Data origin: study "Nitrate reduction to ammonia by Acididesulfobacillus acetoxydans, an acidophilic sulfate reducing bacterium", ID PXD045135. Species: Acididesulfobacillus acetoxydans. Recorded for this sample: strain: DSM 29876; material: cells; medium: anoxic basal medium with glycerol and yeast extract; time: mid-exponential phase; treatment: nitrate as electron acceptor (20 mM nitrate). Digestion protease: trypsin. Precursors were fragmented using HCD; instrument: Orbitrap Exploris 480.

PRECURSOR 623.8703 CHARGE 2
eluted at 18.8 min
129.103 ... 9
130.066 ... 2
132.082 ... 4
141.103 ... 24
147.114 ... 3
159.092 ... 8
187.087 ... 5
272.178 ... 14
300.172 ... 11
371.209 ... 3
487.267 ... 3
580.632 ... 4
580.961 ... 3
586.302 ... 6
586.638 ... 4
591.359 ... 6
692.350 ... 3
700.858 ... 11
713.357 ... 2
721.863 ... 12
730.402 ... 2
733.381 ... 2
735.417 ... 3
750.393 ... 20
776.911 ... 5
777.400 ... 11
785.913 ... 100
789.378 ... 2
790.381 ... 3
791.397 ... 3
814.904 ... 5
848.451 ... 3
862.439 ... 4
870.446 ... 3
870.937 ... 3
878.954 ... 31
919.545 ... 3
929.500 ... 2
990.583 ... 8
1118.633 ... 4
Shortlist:
* KQAALYNALVR - 90%
PTMs: none; Chemical formula: C56H95N17O15; Calculated monoisotopic mass: 1245.7194 Da; Precursor mass error: +5.4 ppm; Matched intensity: 5%; Protein: Helicase SWF/SNF-related protein (DEACI_1878, A0A8S0Y2V0); Position in protein: 662-672; Neutral mass: 1245.726 Da
Fragment matches: y9 = 990.58; y10 = 1118.63; y8 = 919.55; y6 = 735.42
Another precursor seems to contribute: LWAVGREEAQSRPGWK (3+, m/z 624.00): y1 = 147.11; b2 = 300.17; b3 = 371.21; y4 = 487.27; y6 = 730.40; y8 = 929.50